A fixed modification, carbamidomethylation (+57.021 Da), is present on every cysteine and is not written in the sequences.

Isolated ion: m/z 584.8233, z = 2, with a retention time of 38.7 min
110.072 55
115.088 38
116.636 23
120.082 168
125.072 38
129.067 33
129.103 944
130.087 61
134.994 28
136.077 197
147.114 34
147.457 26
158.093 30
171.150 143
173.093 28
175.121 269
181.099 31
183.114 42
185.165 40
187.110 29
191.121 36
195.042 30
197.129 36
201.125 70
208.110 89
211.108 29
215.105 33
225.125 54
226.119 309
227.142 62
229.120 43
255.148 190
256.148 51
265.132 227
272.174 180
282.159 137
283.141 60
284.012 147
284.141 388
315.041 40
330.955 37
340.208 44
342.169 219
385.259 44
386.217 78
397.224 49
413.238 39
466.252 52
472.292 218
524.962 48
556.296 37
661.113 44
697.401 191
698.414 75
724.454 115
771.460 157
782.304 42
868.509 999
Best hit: GNKPWISLPR isolated at M+1
Estimated confidence: 60%
Alternatives: GN(+0.98)KPWISLPR 30%
Neutral mass: 1167.632 Da (M+1 peak)
Peaks accounted for, assuming the first: 175.121 (y1) | 272.174 (y2) | 385.259 (y3) | 472.292 (y4) | 771.460 (y6) | 868.509 (y7) | 397.224 (b4) | 158.093 (y1-NH3) | 255.148 (y2-NH3) | 282.159 (b3-H2O) | 283.141 (b3-NH3)

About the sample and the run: The analysed material came from Homo sapiens. enzyme=trypsin. Fragmentation mode: HCD.